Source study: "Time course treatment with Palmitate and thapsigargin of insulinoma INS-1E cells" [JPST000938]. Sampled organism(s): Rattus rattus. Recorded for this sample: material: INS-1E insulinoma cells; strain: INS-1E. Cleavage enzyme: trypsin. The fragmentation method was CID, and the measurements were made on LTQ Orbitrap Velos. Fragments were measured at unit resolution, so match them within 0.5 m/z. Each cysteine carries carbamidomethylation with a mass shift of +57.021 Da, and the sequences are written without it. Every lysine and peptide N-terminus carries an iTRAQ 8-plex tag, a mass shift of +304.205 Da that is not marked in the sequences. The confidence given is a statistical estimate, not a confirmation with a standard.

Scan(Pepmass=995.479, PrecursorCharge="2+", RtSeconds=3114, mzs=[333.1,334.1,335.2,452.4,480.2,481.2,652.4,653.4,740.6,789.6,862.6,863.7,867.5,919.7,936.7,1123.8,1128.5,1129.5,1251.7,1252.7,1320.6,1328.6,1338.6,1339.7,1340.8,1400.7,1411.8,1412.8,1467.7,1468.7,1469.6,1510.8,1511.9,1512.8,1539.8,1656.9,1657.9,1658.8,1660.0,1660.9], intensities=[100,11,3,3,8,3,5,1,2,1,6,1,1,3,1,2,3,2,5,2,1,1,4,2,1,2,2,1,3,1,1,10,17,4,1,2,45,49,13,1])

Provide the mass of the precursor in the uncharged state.
Multiplying (m/z − 1.00728) by 2 gives a neutral mass of 1988.943 Da.

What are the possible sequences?
FAEPIGGFQCVFPGC (0.99)

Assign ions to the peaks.
333.1 = y3 | 452.4 = b1 | 480.2 = y4 | 481.2 = y4+i | 652.4 = b3 | 653.4 = b3+i | 862.6 = b5 | 863.7 = b5+i | 919.7 = b6 | 1123.8 = b8 | 1128.5 = y10 | 1129.5 = y10+i | 1251.7 = b9 | 1252.7 = b9+i | 1338.6 = y12 | 1339.7 = y12+i | 1411.8 = b10 | 1412.8 = b10+i | 1467.7 = y13 | 1468.7 = y13+i | 1510.8 = b11 | 1657.9 = b12 | 1658.8 = b12+i